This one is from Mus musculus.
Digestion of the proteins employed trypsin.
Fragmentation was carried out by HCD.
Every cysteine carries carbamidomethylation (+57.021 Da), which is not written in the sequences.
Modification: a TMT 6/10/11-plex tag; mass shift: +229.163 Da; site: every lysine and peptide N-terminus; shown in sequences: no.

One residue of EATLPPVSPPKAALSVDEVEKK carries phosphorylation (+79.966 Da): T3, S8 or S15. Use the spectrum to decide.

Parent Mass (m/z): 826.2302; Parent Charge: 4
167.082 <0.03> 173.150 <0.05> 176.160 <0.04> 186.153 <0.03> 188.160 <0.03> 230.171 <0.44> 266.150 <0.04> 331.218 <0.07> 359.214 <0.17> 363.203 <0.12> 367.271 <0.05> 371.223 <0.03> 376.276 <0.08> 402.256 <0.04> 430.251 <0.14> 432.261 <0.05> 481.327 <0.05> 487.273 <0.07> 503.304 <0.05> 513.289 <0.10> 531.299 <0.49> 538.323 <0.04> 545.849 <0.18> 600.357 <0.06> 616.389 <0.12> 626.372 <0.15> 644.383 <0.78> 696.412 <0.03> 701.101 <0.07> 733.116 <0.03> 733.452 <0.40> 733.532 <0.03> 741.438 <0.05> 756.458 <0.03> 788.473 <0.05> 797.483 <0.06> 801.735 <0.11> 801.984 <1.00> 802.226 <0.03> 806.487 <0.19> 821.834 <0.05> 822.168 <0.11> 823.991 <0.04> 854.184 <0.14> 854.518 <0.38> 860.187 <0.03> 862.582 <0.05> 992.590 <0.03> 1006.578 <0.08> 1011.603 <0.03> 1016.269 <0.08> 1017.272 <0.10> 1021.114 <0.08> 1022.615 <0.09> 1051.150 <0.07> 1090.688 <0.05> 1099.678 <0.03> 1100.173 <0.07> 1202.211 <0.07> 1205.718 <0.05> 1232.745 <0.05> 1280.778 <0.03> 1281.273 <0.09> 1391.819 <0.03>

For b(3) at 531.299 and b(5) at 741.438, S8 gives a match and placement on T3 gives none. Modification at S8 explains y(13)+++ at 701.101, y(14)+++ at 733.452 and y(13)++ at 1051.150; modification at S15 does not. The residue carrying it is S8: EATLPPVS[Phospho]PPKAALSVDEVEKK.

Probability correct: 99%
Matched peaks: 644.383 -> b(4), 531.299 -> b(3), 230.171 -> intact tag, 733.452 -> y(14)+++, 545.849 -> y(5)++, 359.214 -> b(1), 626.372 -> b(4)-H2O, 430.251 -> b(2), 616.389 -> a(4), 801.735 -> precursor-H3PO4++++, 513.289 -> b(3)-H2O, 1281.273 -> y(18)-H3PO4++ isotope, 376.276 -> y(1), 1006.578 -> b(8)-H3PO4, 701.101 -> y(13)+++, 1051.150 -> y(13)++, 331.218 -> a(1), 1100.173 -> y(14)++ isotope, 503.304 -> a(3), 367.271 -> y(2)++, 1090.688 -> y(5), 1205.718 -> y(6), 741.438 -> b(5), 481.327 -> y(4)++, 862.582 -> y(3), 788.473 -> y(10)++, 823.991 -> y(11)++, 402.256 -> a(2), 733.532 -> y(2), 1280.778 -> y(18)-H3PO4++, 1391.819 -> y(8), 1099.678 -> y(14)++, 696.412 -> y(8)++